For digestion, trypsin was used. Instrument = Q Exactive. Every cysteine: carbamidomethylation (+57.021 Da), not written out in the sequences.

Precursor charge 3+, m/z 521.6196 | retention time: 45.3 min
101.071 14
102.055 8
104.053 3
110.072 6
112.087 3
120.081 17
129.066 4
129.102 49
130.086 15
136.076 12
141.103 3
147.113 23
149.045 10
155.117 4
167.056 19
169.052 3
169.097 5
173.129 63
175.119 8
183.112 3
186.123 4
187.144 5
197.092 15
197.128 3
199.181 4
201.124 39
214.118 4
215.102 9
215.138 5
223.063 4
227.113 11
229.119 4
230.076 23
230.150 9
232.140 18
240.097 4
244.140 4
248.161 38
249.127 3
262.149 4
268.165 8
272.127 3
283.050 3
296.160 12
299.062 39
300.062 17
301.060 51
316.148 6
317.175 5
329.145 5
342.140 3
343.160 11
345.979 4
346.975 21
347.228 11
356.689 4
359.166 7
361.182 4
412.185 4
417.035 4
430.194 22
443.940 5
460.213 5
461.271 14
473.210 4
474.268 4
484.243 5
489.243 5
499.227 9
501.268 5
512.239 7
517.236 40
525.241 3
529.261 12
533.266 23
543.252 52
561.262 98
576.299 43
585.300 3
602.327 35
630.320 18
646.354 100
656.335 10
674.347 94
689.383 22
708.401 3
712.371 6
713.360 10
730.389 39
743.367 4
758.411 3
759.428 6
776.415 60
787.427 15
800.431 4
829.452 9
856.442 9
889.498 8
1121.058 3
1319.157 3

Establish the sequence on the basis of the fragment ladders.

Precursor (3+) at m/z 521.6196: neutral mass 1561.837 Da.

y ions read from the C-terminal end; the starting point is water plus a proton (19.018):
y1 147.113: +128.095 = K
y2 248.161: +101.048 = T
y3 347.228: +99.067 = V
y4 461.271: +114.043 = N
y5 576.299: +115.028 = D
y6 689.383: +113.084 = L/I
y7 776.415: +87.032 = S
y8 889.498: +113.083 = L/I
Final y -> MH+: 673.35 = residues not identified by this step

b ladder from the N-terminus, baseline proton = 1.007:
b2 244.140: +243.133 = possibly D + K, or R + S
b3 359.166: +115.026 = D
b4 460.213: +101.047 = T
b5 561.262: +101.049 = T
b6 674.347: +113.085 = L/I
b7 787.427: +113.080 = L/I

Result: (243.133 Da)DTTLLSLDNVTK, incomplete where a mass is shown. Read L as L or I.

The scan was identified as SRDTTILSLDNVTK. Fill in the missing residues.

SR weighs 243.133, for the gap of 243.133.
Total: 1561.831 Da calculated, 1561.837 Da from the precursor.

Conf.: 0.99
Marked peaks: y1 at 147.113; y2 at 248.161; y3 at 347.228; y4 at 461.271; y5 at 576.299; y6 at 689.383; y7 at 776.415; y8 at 889.498; b2 at 244.140; b3 at 359.166; b4 at 460.213; b5 at 561.262; b6 at 674.347; b7 at 787.427; y1-H2O at 129.102; y1-NH3 at 130.086; y2-H2O at 230.150; y7-H2O at 758.411; b2-NH3 at 227.113; b3-NH3 at 342.140; b5-H2O at 543.252; b5-H2O 2+ at 272.127; b6-H2O at 656.335; a5 at 533.266; a6 at 646.354; internal SLD at 316.148; internal DNV at 329.145; internal LDN at 343.160; internal SLDN at 430.194; Imm-R-NH3 at 112.087